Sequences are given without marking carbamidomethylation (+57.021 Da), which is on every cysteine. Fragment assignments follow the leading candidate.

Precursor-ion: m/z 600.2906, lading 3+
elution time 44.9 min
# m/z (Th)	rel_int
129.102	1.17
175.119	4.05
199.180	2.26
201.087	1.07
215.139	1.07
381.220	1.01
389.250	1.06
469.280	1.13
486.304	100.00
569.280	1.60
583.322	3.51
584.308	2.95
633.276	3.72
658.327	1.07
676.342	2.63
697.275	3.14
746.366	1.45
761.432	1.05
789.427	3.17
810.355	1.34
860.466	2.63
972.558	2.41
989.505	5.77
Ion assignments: 175.119 (y1 +R), 697.275 (y5), 810.355 (y6 +I), 676.342 (b6), 789.427 (b7 +L), 860.466 (b8 +A), 989.505 (b9 +E), 633.276 (y5-64), 746.366 (y6-64), 658.327 (b6-18), 761.432 (a7)
Proposed peptide: SFRPSTLAEINM[+15.9949]M[+15.9949]NR
How sure: 0.90
PTMs: oxidation on M12 and oxidation on M13
Molecular formula: C74H123N23O25S2
Monoisotopic mass: 1797.8502 Da
Error: -0.1 ppm
Explained intensity: 20%
Protein: Uncharacterized protein (Esi_0064_0112, D8LRE0)
Residues: 51-65
Taxon: Ectocarpus siliculosus
Observed mass: 1797.850 Da
Order not fixed by the main ion series: S1-T6, N11-N14

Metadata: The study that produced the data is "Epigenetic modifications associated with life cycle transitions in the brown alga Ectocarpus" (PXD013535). The material is from Ectocarpus siliculosus. Conditions of this sample: strain: Ec32; material: histones from isolated nuclei; extract: acid-extracted histones, SDS-PAGE gel band, protease digest. Proteolysis was carried out with trypsin. MS instrument: Q Exactive HF-X | fragmentation: HCD.